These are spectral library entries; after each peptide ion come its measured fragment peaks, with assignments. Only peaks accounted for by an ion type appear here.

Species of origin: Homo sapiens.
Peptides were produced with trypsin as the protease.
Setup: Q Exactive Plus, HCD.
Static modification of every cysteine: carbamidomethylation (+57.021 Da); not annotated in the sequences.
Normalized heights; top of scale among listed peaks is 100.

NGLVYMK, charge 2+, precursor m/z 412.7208
(104.054 19%) immonium M
(129.102 66%) y1-H2O
(130.086 48%) y1-NH3
(136.076 67%) immonium Y
(144.077 23%) a2
(147.113 98%) y1
(171.113 10%) internal GL
(172.071 44%) b2
(235.144 17%) internal VY-CO
(263.139 30%) internal VY
(278.153 70%) y2
(285.156 25%) b3
(441.217 76%) y3
(540.286 100%) y4
(653.369 19%) y5
(710.390 27%) y6
How sure: confident